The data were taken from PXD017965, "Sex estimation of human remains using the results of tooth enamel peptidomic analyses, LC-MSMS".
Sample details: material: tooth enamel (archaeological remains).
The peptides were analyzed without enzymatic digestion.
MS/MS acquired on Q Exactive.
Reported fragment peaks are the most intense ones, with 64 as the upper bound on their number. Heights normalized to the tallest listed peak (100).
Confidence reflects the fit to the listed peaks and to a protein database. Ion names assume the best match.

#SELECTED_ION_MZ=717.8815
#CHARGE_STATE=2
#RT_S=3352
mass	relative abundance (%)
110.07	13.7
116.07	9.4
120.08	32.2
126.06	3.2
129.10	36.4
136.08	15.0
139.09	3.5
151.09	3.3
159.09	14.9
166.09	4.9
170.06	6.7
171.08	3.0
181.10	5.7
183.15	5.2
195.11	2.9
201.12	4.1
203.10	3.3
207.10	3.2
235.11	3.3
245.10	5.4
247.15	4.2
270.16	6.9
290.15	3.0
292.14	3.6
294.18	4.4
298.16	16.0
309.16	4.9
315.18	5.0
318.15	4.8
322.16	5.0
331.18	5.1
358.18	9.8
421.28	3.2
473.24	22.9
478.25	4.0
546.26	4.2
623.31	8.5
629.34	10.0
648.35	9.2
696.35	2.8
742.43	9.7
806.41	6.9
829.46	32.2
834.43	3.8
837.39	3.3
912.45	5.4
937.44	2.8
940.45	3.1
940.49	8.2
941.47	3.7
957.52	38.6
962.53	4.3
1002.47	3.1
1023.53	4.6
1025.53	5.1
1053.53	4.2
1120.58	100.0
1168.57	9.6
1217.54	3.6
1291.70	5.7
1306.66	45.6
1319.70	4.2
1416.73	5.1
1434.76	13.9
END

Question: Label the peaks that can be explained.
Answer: 116.07 is y1 | 473.24 is y4 | 629.34 is y5 | 742.43 is y6 | 829.46 is y7 | 957.52 is y8 | 1120.58 is y9 | 1306.66 is y10 | 315.18 is b2 | 962.53 is b7 | 1319.70 is b10 | 358.18 is y3-H2O | 940.49 is y8-NH3 | 298.16 is b2-NH3 | 1291.70 is a10 | 1434.76 is precursor | 195.11 is int PP | 201.12 is int SI | 136.08 is imm. Y | 159.09 is imm. W

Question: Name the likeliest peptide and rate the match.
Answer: KWYQSIRPPYP
Conf.: 0.99

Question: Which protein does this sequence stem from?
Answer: Amelogenin, X isoform (AMELX, Q99217), residues 40 to 50.

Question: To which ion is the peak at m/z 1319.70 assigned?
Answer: m/z 1319.70 is labelled b10, which refers to the first 10 residues (KWYQSIRPPY), charge 1+.

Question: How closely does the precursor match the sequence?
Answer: Calc. m/z 717.8801, error +2.0 ppm.

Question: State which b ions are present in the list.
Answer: b2, b7 and b10.